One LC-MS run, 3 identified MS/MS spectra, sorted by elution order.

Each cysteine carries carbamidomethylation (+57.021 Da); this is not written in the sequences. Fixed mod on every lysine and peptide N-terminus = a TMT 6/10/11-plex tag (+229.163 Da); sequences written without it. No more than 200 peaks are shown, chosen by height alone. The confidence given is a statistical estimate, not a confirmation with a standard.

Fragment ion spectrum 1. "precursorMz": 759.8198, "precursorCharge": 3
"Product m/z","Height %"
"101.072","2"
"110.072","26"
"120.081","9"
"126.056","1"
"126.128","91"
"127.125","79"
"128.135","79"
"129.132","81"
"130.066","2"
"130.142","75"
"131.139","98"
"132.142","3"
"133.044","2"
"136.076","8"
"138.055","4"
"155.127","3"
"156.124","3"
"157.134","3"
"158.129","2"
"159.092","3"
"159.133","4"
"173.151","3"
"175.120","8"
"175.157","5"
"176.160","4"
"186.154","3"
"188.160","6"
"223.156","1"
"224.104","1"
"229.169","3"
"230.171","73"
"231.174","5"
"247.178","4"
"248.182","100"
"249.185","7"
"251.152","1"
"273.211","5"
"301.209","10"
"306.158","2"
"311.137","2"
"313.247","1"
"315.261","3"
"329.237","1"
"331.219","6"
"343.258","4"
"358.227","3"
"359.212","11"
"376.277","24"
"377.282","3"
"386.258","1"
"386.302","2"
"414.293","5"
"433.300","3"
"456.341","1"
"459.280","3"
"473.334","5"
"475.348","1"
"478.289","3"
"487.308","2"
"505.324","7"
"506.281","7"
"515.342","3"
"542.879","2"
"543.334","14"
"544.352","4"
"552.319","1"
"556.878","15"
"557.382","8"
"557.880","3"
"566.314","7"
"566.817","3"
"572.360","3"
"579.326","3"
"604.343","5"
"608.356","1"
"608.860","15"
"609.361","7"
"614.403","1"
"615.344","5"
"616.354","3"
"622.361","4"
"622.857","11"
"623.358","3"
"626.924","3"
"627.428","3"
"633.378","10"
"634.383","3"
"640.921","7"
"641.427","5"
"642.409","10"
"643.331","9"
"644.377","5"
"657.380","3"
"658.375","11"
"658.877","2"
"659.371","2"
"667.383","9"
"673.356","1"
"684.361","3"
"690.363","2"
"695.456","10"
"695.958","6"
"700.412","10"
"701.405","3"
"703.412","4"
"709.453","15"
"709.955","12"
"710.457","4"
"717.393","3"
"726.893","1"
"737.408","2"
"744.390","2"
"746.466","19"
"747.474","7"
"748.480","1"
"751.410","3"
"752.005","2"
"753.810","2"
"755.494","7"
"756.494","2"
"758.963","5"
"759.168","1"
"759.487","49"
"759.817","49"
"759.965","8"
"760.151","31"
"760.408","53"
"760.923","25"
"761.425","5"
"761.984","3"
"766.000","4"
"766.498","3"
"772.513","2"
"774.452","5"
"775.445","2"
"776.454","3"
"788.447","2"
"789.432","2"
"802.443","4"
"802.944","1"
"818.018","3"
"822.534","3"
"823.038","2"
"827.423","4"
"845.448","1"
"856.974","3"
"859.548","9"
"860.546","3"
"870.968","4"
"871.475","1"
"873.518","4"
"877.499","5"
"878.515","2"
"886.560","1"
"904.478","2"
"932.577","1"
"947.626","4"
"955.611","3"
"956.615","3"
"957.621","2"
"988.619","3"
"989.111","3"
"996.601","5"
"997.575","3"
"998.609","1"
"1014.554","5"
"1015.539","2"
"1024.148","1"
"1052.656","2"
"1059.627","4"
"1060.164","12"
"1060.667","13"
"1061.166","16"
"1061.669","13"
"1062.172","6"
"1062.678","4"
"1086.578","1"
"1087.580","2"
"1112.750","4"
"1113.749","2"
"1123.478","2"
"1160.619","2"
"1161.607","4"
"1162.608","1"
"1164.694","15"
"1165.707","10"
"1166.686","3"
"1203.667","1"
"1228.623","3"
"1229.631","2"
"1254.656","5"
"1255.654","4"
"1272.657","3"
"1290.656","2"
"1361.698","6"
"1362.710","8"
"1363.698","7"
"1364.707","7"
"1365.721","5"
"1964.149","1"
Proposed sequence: ALEVIKPAHILQEK with an M+1 precursor, probability 99%
Matched intensity: 58% | Measured neutral mass: 2276.438 Da (M+1 peak) | Residues whose order the peaks leave open: P7-A8
Matched peaks:
mz,ion
376.277,y1
505.324,y2
633.378,y3
746.466,y4
859.548,y5
996.601,y6
1164.694,y8
818.018,y10++
988.619,y13++
301.209,b1
414.293,b2
543.334,b3
642.409,b4
755.494,b5
1112.750,b6
556.878,b6++
640.921,b8++
709.453,b9++
766.000,b10++
822.534,b11++
886.560,b12++
487.308,y2-H2O
273.211,a1
386.302,a2
515.342,a3
753.810,prec-NH3+++
759.487,prec+++
306.158,int(PAH)
101.072,imm. Q
110.072,imm. H
230.171,tag ion
126.128,tag reporter
127.125,tag reporter
128.135,tag reporter
129.132,tag reporter
130.142,tag reporter
131.139,tag reporter
132.142,tag reporter isotope
231.174,tag ion isotope
377.282,y1 isotope
557.382,b6++ isotope
557.880,b6++ 2nd isotope
634.383,y3 isotope
641.427,b8++ isotope
709.955,b9++ isotope
710.457,b9++ 2nd isotope
747.474,y4 isotope
748.480,y4 2nd isotope
756.494,b5 isotope
759.817,prec+++ isotope
760.151,prec+++ 2nd isotope
766.498,b10++ isotope
823.038,b11++ isotope
860.546,y5 isotope
1113.749,b6 isotope
1165.707,y8 isotope

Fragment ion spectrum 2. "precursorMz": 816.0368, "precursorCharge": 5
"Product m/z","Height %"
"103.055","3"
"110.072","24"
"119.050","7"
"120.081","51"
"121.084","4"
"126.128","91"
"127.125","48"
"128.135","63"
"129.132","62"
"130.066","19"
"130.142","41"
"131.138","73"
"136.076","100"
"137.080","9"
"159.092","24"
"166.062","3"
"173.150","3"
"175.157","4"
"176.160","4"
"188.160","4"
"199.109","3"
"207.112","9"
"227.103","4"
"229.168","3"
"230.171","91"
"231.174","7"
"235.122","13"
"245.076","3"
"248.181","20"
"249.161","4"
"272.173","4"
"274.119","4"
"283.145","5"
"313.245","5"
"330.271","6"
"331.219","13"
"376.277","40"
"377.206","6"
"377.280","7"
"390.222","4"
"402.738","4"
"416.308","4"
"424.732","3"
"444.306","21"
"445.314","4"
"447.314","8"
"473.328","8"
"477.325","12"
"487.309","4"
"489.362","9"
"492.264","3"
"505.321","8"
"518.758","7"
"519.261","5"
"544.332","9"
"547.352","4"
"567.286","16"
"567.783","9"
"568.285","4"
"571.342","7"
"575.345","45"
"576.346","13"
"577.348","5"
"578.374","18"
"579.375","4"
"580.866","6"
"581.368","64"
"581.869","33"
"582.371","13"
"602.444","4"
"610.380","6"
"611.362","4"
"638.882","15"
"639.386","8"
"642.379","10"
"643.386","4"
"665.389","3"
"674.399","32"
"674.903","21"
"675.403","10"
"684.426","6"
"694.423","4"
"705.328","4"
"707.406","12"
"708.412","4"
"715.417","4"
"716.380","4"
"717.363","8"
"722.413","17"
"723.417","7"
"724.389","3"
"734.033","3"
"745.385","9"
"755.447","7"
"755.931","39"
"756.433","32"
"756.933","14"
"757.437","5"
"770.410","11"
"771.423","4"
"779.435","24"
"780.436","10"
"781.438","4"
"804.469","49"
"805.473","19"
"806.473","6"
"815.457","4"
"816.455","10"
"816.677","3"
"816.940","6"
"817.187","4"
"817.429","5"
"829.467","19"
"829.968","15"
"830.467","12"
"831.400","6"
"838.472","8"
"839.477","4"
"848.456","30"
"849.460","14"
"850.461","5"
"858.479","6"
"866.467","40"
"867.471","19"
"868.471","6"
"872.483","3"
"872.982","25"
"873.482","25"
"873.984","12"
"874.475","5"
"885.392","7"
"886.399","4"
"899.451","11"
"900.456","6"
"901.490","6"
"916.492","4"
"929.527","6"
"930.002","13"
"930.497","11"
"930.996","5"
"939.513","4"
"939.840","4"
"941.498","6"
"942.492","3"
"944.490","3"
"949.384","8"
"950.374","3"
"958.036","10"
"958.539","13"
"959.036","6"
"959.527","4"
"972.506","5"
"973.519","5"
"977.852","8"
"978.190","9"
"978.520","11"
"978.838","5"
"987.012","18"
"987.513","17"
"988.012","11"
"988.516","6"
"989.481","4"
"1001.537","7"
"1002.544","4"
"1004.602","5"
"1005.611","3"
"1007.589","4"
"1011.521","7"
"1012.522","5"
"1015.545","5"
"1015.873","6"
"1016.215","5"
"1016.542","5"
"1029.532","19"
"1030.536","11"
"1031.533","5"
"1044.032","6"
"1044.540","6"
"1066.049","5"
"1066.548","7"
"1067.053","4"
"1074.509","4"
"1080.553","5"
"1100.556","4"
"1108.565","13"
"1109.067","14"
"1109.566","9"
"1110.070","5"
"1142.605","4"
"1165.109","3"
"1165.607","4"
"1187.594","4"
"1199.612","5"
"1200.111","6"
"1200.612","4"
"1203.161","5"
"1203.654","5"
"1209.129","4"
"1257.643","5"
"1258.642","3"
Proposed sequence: TLMFGSYLDDEKNWGLSFYADKPETTK with an M+3 precursor, probability 99%
Matched intensity: 75% | Measured neutral mass: 4075.148 Da (M+3 peak) | Residues whose order the peaks leave open: D10-N13, P23-E24
Matched peaks:
mz,ion
376.277,y1
477.325,y2
578.374,y3
804.469,y5
402.738,y5++
581.368,y6++
638.882,y7++
674.399,y8++
755.931,y9++
829.467,y10++
872.982,y11++
929.527,y12++
958.036,y13++
939.513,y18+++
977.852,y19+++
1015.545,y20+++
331.219,b1
444.306,b2
575.345,b3
722.413,b4
779.435,b5
866.467,b6
1029.532,b7
1142.605,b8
1257.643,b9
987.012,b13++
1108.565,b15++
1165.109,b16++
1199.612,b25+++
665.389,y8-H2O++
848.456,b6-H2O
1011.521,b7-H2O
416.308,a2
547.352,a3
694.423,a4
838.472,a6
1001.537,a7
199.109,int(PE-CO)
227.103,int(PE)
245.076,int(DE)
487.309,int(EK)
544.332,int(ADK)
716.380,int(DEKN)
717.363,int(DDEK)
120.081,imm. F
136.076,imm. Y
159.092,imm. W
230.171,tag ion
126.128,tag reporter
127.125,tag reporter
128.135,tag reporter
129.132,tag reporter
130.142,tag reporter
131.138,tag reporter
121.084,imm. F isotope
137.080,imm. Y isotope
231.174,tag ion isotope
377.280,y1 isotope
576.346,b3 isotope
577.348,b3 2nd isotope
579.375,y3 isotope
581.869,y6++ isotope
582.371,y6++ 2nd isotope
639.386,y7++ isotope
674.903,y8++ isotope
675.403,y8++ 2nd isotope
723.417,b4 isotope
756.433,y9++ isotope
756.933,y9++ 2nd isotope
757.437,y9++ 3rd isotope
780.436,b5 isotope
781.438,b5 2nd isotope
805.473,y5 isotope
806.473,y5 2nd isotope
829.968,y10++ isotope
830.467,y10++ 2nd isotope
839.477,a6 isotope
849.460,b6-H2O isotope
850.461,b6-H2O 2nd isotope
867.471,b6 isotope
868.471,b6 2nd isotope
873.482,y11++ isotope
873.984,y11++ 2nd isotope
939.840,y18+++ isotope
958.539,y13++ isotope
959.036,y13++ 2nd isotope
978.190,y19+++ isotope
978.520,y19+++ 2nd isotope
987.513,b13++ isotope
988.012,b13++ 2nd isotope
988.516,b13++ 3rd isotope
1002.544,a7 isotope
1012.522,b7-H2O isotope
1015.873,y20+++ isotope
1016.215,y20+++ 2nd isotope
1016.542,y20+++ 3rd isotope
1030.536,b7 isotope
1031.533,b7 2nd isotope
1109.067,b15++ isotope
1109.566,b15++ 2nd isotope
1110.070,b15++ 3rd isotope
1165.607,b16++ isotope
1258.642,b9 isotope

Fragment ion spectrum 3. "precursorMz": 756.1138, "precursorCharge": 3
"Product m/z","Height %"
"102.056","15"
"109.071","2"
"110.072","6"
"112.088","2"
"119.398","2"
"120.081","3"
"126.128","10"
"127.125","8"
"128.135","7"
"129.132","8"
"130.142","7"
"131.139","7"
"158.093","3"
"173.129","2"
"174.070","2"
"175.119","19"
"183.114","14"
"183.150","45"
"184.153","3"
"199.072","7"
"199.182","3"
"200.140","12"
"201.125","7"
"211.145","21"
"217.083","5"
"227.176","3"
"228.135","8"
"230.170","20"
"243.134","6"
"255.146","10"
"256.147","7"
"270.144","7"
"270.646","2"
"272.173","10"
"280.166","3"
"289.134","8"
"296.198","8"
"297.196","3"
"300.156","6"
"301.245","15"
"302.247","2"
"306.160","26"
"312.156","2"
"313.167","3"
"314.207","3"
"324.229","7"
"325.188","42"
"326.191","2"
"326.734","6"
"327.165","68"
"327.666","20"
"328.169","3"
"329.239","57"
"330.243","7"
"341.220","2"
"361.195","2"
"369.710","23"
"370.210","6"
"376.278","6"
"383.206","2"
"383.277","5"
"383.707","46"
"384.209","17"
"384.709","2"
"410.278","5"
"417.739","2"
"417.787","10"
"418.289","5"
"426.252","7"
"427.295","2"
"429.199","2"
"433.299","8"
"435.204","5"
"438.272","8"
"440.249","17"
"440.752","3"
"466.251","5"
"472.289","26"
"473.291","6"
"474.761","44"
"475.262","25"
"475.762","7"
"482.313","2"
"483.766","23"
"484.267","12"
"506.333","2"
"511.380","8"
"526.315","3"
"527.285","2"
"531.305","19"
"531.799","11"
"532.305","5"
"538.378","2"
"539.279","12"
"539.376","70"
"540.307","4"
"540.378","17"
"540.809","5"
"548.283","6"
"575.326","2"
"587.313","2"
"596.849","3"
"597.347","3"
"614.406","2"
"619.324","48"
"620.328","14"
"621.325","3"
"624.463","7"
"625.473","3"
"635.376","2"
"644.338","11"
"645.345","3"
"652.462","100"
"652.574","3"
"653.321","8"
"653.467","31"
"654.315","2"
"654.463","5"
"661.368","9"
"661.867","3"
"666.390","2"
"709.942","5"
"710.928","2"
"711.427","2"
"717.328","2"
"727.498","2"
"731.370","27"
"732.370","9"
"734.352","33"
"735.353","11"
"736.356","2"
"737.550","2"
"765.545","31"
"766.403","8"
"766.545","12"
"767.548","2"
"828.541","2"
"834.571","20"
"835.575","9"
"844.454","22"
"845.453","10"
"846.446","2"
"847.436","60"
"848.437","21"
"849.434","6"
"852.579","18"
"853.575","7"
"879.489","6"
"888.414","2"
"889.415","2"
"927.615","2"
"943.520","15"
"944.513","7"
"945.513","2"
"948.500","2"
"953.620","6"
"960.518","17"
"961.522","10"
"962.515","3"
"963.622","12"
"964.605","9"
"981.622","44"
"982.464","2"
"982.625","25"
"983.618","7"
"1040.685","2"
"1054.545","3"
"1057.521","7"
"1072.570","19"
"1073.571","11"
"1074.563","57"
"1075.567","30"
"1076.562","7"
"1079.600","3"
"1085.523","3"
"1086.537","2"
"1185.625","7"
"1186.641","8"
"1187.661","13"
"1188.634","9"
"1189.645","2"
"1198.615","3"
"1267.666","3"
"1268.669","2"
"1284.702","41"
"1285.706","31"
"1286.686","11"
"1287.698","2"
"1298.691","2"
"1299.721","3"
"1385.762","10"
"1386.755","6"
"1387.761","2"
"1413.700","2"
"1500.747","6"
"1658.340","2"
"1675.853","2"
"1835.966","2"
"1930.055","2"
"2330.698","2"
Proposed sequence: VPLLLSEPINIIDALEMR with an M+1 precursor, probability 99%
Matched intensity: 58% | Measured neutral mass: 2265.320 Da (M+1 peak) | Residues whose order the peaks leave open: P2-L3, P8-I9
Matched peaks:
mz,ion
175.119,y1
306.160,y2
435.204,y3
548.283,y4
619.324,y5
734.352,y6
847.436,y7
960.518,y8
1074.563,y9
1284.702,y11
329.239,b1
539.376,b3
652.462,b4
765.545,b5
852.579,b6
981.622,b7
158.093,y1-NH3
289.134,y2-NH3
717.328,y6-NH3
1267.666,y11-NH3
834.571,b6-H2O
301.245,a1
511.380,a3
624.463,a4
737.550,a5
953.620,a7
173.129,int(LS-CO)
183.114,int(LS-H2O)
183.150,int(PL-CO)
199.072,int(SE-H2O)
199.182,int(LL-CO)
200.140,int(IN-CO)
201.125,int(LS)
211.145,int(PL)
217.083,int(SE)
227.176,int(LL)
228.135,int(IN)
243.134,int(LE)
296.198,int(LLS-H2O)
300.156,int(IDA)
314.207,int(LLS)
324.229,int(PLL)
325.188,int(PIN)
341.220,int(INI)
427.295,int(LLLS)
429.199,int(DALE)
438.272,int(PINI)
102.056,imm. E
112.088,imm. R-NH3
230.170,tag ion
126.128,tag reporter
127.125,tag reporter
128.135,tag reporter
129.132,tag reporter
130.142,tag reporter
131.139,tag reporter
184.153,int(PL-CO) isotope
302.247,a1 isotope
326.191,int(PIN) isotope
330.243,b1 isotope
540.378,b3 isotope
620.328,y5 isotope
653.467,b4 isotope
735.353,y6 isotope
736.356,y6 2nd isotope
766.545,b5 isotope
767.548,b5 2nd isotope
835.575,b6-H2O isotope
848.437,y7 isotope
849.434,y7 2nd isotope
961.522,y8 isotope
982.625,b7 isotope
1075.567,y9 isotope
1076.562,y9 2nd isotope
1268.669,y11-NH3 isotope
1285.706,y11 isotope

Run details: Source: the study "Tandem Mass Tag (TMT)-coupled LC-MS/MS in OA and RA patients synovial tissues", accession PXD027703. The sample was obtained from Homo sapiens. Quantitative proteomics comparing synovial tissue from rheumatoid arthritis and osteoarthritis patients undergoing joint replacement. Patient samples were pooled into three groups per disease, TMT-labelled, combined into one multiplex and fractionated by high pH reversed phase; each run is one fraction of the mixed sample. Sample details: run type: fraction series; material: synovial tissue; mixed groups: rheumatoid arthritis pools and osteoarthritis pools; extract: high pH reversed-phase peptide fraction. Proteins were subjected to digestion with trypsin. MS instrument: Q Exactive | fragmentation: HCD.